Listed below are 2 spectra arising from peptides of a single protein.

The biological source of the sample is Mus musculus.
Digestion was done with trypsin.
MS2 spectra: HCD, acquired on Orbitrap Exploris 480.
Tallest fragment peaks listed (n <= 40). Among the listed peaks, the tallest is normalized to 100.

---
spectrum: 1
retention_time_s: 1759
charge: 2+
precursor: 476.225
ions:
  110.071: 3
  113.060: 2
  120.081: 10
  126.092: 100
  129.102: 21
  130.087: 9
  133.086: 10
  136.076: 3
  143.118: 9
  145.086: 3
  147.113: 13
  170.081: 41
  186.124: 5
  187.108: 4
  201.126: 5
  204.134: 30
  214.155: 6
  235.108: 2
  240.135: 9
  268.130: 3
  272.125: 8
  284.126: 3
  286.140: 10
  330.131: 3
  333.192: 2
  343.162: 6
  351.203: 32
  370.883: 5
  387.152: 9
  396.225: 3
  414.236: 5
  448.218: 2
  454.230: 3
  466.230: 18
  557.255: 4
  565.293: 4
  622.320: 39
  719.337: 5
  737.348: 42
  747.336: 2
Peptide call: K[Malonyl]DGVDFGK (confidence 0.99)
Fragment annotation: y1+ 147.113, y2+ 204.134, y3+ 351.203, y4+ 466.230, y5+ 565.293, y6+ 622.320, y7+ 737.348, b2+ 330.131, b3+ 387.152, y1-H2O+ 129.102, y1-NH3+ 130.087, y2-H2O+ 186.124, y3-H2O+ 333.192, y4-H2O+ 448.218, y7-H2O+ 719.337, a1+ 187.108, internal-DGV 272.125, imm(F) 120.081

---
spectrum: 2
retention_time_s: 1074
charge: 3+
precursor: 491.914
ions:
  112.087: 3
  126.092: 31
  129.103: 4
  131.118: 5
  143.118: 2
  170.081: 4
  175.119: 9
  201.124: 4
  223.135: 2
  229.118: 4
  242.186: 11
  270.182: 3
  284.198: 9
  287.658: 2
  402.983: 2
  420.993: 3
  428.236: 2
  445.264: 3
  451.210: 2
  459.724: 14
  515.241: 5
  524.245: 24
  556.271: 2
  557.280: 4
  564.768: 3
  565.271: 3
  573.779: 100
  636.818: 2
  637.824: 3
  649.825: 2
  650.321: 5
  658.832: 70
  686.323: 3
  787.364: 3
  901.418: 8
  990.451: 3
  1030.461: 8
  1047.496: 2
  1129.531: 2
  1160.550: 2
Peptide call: IK[Malonyl]VENTEENRR (confidence 0.99)
Fragment annotation: y1+ 175.119, y3+ 445.264, y3++ 223.135, y4++ 287.658, y7++ 459.724, y8++ 524.245, y9++ 573.779, b8++ 515.241, y3-NH3+ 428.236, y4-NH3+ 557.280, y5-NH3+ 686.323, y6-NH3+ 787.364, y7-NH3+ 901.418, y7-NH3++ 451.210, y8-NH3+ 1030.461, y9-NH3+ 1129.531, y9-NH3++ 565.271, internal-VE-CO 201.124, internal-VE 229.118, imm(R-NH3) 112.087

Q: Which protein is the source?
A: Fructose-bisphosphate aldolase B (Aldob, Q91Y97).

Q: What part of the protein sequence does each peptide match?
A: IKVENTEENRR (47-57), KDGVDFGK (140-147).

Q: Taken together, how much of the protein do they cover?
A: 5%, that is 19 of 364 residues.